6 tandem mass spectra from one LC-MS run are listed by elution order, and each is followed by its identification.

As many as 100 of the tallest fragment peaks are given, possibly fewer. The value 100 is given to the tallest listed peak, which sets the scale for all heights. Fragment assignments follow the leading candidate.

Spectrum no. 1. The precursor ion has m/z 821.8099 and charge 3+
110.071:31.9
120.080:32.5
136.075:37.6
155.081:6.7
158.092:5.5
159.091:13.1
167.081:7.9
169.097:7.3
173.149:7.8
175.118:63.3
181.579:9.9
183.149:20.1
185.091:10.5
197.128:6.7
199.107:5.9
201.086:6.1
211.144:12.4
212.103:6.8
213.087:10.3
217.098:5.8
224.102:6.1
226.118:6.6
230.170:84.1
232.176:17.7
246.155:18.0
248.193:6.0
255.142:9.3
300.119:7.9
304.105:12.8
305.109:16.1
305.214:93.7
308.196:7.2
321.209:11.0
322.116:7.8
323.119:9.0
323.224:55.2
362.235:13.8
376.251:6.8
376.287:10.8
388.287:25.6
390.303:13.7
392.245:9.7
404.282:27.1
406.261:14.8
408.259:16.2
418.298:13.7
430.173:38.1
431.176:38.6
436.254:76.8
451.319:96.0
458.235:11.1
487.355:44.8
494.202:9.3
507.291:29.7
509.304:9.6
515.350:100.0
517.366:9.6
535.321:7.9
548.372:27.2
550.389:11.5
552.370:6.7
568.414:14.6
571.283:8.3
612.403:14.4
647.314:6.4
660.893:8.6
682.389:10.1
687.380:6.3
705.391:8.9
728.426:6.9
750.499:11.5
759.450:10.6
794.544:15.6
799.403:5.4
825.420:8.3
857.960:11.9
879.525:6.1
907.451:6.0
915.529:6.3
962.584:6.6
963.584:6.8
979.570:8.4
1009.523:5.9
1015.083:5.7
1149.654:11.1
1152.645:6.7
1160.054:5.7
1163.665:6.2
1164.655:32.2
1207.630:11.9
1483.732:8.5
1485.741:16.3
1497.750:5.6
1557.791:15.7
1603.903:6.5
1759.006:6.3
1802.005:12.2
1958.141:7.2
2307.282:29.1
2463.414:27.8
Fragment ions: 451.319 [y(1) +K[TMTpro]], 550.389 [y(2) +V], 750.499 [y(4) +SL], 962.584 [y(6) +PD], 660.893 [y(9)++ +TTR], 436.254 [b(1) +[TMTpro]-M], 507.291 [b(2) +A], 705.391 [b(4) +PT], 915.529 [b(6) +PL], 687.380 [b(4)-H2O], 408.259 [a(1)], 2463.414 [parent], 305.214 [tag ion], 963.584 [y(6) isotope]
Putative peptide: [TMTpro]-MAPTPLLDTTRPDSLVK[TMTpro]
Confidence: 0.99
Backbone bonds with an ion: 9 of 16

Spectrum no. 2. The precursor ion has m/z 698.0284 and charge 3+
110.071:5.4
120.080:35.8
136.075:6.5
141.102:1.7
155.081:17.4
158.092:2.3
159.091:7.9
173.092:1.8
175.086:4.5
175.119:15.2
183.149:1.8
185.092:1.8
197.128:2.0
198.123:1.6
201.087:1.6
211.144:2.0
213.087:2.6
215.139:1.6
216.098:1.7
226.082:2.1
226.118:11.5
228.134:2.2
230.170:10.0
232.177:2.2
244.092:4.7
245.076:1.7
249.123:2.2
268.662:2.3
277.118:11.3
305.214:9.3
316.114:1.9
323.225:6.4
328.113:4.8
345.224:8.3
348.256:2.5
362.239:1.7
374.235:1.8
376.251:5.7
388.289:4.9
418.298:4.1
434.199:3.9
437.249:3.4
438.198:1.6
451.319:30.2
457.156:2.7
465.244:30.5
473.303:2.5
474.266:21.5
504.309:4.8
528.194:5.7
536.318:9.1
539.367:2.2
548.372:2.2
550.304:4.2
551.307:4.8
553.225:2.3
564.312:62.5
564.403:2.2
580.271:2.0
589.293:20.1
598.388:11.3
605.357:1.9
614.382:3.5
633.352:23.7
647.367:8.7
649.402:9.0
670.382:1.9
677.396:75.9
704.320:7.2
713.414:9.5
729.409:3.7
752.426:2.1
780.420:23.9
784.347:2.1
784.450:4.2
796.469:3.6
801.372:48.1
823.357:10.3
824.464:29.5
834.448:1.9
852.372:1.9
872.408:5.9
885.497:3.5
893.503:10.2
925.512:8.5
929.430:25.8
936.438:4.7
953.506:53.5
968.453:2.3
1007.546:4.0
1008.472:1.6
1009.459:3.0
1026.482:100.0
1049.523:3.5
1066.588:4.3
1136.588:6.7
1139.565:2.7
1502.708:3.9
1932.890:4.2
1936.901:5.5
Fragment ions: 175.119 [y(1) +R], 345.224 [y(3) +AV], 474.266 [y(4) +E], 589.293 [y(5) +D], 704.320 [y(6) +D], 801.372 [y(7) +P], 872.408 [y(8) +A], 929.430 [y(9) +G], 1026.482 [y(10) +P], 1139.565 [y(11) +I], 465.244 [b(1) +[TMTpro]-C[Carbamidomethyl]], 564.312 [b(2) +V], 677.396 [b(3) +I], 824.464 [b(4) +F], 953.506 [b(5) +E], 1066.588 [b(6) +I], 158.092 [y(1)-NH3], 784.347 [y(7)-NH3], 1008.472 [y(10)-H2O], 1009.459 [y(10)-NH3], 437.249 [a(1)], 536.318 [a(2)], 649.402 [a(3)], 796.469 [a(4)], 925.512 [a(5)], 155.081 [internal-PG], 173.092 [internal-EA-CO], 183.149 [internal-IP-CO], 185.092 [internal-PD-CO], 201.087 [internal-EA], 211.144 [internal-IP], 213.087 [internal-PD], 226.118 [internal-PGA], 245.076 [internal-DE], 249.123 [internal-FE-CO], 277.118 [internal-FE], 316.114 [internal-DEA], 328.113 [internal-PDD], 438.198 [internal-PGAPD], 457.156 [internal-PDDE], 528.194 [internal-PDDEA], 553.225 [internal-PGAPDD], 120.080 [imm. F], 305.214 [tag ion]
Putative peptide: [TMTpro]-C[Carbamidomethyl]VIFEIPGAPDDEAVR
Confidence: 0.99
Backbone bonds with an ion: 14 of 15

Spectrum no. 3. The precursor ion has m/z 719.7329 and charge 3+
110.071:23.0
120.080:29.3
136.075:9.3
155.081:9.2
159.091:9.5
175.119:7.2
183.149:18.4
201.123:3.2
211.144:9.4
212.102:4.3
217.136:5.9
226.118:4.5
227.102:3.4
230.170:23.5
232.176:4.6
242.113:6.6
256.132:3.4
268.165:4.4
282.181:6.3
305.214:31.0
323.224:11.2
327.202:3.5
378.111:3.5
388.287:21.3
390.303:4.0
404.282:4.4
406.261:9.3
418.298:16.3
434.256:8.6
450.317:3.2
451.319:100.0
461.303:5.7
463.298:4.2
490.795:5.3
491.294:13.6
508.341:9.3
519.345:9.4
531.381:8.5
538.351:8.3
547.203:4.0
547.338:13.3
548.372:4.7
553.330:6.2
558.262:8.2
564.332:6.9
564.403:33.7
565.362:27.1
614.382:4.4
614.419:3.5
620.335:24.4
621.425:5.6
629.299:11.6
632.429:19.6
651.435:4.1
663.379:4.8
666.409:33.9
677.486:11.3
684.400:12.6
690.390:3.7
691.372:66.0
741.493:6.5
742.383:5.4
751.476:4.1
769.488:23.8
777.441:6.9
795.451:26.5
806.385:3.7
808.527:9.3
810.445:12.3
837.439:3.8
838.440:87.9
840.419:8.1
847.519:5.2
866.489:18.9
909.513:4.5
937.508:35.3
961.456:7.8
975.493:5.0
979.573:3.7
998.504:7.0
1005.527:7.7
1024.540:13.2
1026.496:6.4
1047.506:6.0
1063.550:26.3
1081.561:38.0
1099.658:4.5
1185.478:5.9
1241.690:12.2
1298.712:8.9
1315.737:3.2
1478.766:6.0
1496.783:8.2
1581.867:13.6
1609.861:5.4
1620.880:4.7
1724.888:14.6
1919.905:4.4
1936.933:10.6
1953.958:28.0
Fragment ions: 451.319 [y(1) +K[TMTpro]], 565.362 [y(2) +N], 666.409 [y(3) +T], 795.451 [y(4) +E], 866.489 [y(5) +A], 979.573 [y(6) +L], 491.294 [b(1) +[TMTpro]-W], 620.335 [b(2) +E], 691.372 [b(3) +A], 838.440 [b(4) +F], 937.508 [b(5) +V], 1024.540 [b(6) +S], 1081.561 [b(7) +G], 777.441 [y(4)-H2O], 1063.550 [b(7)-H2O], 463.298 [a(1)], 663.379 [a(3)], 810.445 [a(4)], 909.513 [a(5)], 155.081 [internal-GP], 183.149 [internal-PL-CO], 211.144 [internal-PL], 242.113 [internal-SGP], 268.165 [internal-GPL], 282.181 [internal-PLA], 120.080 [imm. F], 159.091 [imm. W], 305.214 [tag ion]
Putative peptide: [TMTpro]-WEAFVSGPLAETNK[TMTpro]
Confidence: 0.99
Backbone bonds with an ion: 13 of 13

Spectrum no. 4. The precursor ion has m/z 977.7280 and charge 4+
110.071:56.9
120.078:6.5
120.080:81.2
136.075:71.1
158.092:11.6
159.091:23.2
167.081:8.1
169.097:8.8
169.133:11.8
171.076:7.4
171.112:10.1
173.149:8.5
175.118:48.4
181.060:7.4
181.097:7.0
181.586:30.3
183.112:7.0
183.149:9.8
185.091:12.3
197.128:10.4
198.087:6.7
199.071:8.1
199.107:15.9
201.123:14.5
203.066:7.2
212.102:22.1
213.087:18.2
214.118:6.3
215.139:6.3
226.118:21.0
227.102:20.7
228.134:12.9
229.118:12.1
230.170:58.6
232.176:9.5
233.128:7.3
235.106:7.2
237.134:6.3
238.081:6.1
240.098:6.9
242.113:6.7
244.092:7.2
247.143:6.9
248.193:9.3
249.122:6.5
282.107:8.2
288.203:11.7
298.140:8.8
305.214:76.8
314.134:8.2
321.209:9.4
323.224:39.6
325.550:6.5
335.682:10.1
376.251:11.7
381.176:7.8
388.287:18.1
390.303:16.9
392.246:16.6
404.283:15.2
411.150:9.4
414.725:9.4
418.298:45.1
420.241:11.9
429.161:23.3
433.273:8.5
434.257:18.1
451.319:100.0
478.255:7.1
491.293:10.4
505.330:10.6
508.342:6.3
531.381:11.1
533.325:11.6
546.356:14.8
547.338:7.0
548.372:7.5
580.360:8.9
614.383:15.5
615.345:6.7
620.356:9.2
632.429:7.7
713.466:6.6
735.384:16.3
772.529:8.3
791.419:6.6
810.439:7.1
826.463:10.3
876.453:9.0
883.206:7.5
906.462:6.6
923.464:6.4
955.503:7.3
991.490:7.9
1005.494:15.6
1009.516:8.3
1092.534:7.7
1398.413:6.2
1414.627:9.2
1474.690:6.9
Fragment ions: 451.319 [y(1) +K[TMTpro]], 614.383 [y(2) +Y], 826.463 [y(4) +PD], 955.503 [y(5) +E], 478.255 [y(5)++], 392.246 [b(1) +[TMTpro]-S], 505.330 [b(2) +I], 620.356 [b(3) +D], 735.384 [b(4) +D], 923.464 [b(6) +TS], 1414.627 [b(10)], 314.134 [internal-PES], 429.161 [internal-PESD], 120.080 [imm. F], 136.075 [imm. Y], 305.214 [tag ion]
Putative peptide: [TMTpro]-SIDDTSNFDDFPESDILQPVPNTTEPDYK[TMTpro]
Confidence: 0.90
Backbone bonds with an ion: 10 of 28

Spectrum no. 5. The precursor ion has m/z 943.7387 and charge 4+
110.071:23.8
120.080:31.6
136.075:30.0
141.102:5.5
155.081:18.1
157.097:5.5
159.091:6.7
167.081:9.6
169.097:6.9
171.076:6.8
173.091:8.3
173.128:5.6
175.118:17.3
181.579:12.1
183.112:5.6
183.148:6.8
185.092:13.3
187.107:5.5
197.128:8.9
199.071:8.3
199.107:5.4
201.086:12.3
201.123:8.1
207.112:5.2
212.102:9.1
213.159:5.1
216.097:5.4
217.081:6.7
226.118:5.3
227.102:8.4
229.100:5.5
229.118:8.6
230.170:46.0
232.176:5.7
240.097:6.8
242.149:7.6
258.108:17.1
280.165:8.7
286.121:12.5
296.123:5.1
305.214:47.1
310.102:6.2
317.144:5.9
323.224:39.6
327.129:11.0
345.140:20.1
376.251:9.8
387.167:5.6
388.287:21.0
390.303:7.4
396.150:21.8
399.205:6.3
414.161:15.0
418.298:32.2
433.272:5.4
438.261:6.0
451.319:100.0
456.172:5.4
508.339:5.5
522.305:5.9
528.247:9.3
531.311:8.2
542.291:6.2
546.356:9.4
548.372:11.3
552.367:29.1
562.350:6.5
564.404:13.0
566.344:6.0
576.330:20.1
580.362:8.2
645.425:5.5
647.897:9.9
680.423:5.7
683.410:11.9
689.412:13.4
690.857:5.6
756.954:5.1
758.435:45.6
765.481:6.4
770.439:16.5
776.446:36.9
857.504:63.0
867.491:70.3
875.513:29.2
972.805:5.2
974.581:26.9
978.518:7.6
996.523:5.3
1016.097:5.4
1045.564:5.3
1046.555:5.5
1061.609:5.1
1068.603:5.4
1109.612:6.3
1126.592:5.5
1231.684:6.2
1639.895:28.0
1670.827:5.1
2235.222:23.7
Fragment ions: 451.319 [y(1) +K[TMTpro]], 552.367 [y(2) +T], 683.410 [y(3) +M], 770.439 [y(4) +S], 867.491 [y(5) +P], 1109.612 [y(7) +LE], 376.251 [b(1) +[TMTpro]-A], 576.330 [b(3) +AE], 689.412 [b(4) +L], 776.446 [b(5) +S], 875.513 [b(6) +V], 974.581 [b(7) +V], 1061.609 [b(8) +S], 978.518 [y(6)-H2O], 758.435 [b(5)-H2O], 857.504 [b(6)-H2O], 1231.684 [b(10)-H2O], 286.121 [internal-MPG], 327.129 [internal-SEQ-H2O], 345.140 [internal-SEQ], 399.205 [internal-PGML], 528.247 [internal-PGMLE], 305.214 [tag ion]
Putative peptide: [TMTpro]-AAELSVVSTSVISEQSEQPMPGMLEPSMTK[TMTpro]
Confidence: 0.90
Backbone bonds with an ion: 13 of 29

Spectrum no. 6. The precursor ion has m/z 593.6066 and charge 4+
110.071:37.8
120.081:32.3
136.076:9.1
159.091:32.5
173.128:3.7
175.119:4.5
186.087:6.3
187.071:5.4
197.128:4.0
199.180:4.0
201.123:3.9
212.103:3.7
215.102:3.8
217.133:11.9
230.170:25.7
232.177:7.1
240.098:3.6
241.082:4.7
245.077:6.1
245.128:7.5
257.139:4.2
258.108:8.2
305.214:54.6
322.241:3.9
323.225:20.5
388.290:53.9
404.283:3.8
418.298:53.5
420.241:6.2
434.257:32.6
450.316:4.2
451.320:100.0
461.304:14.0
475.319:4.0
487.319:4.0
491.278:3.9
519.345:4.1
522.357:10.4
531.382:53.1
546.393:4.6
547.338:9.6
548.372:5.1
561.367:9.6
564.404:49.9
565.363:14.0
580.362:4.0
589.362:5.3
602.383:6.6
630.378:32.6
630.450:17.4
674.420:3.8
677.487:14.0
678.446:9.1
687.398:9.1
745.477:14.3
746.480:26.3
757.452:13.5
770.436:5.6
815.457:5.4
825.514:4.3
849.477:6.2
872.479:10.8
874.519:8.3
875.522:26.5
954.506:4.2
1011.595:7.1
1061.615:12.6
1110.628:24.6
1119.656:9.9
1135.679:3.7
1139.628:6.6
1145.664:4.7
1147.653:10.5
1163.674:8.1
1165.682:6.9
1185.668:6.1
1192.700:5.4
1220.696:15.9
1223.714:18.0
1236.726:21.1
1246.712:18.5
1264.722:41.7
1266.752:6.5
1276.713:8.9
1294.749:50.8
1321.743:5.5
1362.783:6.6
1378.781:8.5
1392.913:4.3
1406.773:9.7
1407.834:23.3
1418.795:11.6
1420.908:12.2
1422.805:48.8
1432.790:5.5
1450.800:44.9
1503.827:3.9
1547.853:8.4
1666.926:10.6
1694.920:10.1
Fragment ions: 451.320 [y(1) +K[TMTpro]], 564.404 [y(2) +I], 677.487 [y(3) +I], 461.304 [y(5)++ +PF], 434.257 [b(1) +[TMTpro]-E], 547.338 [b(2) +I], 1163.674 [b(7)], 1264.722 [b(8) +T], 1450.800 [b(9) +W], 1547.853 [b(10) +P], 1694.920 [b(11) +F], 546.393 [y(2)-H2O], 849.477 [b(4)-NH3], 1145.664 [b(7)-H2O], 1246.712 [b(8)-H2O], 1432.790 [b(9)-H2O], 519.345 [a(2)], 1135.679 [a(7)], 1236.726 [a(8)], 1422.805 [a(9)], 1666.926 [a(11)], 120.081 [imm. F], 136.076 [imm. Y], 159.091 [imm. W], 305.214 [tag ion]
Putative peptide: [TMTpro]-EIYRPVTTWPFIIK[TMTpro]
Confidence: 0.99
Backbone bonds with an ion: 9 of 13

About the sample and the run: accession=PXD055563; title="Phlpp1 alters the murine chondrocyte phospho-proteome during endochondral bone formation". Origin (species): Mus musculus. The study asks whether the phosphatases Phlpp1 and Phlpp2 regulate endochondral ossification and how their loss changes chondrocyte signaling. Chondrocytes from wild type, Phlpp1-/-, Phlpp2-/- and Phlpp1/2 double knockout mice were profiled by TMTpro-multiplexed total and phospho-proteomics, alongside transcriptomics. Recorded for this sample: material: chondrocytes; extract: total protein (unenriched); fraction: 01. The proteins were cleaved with trypsin. The instrument in this experiment was Orbitrap Fusion Lumos.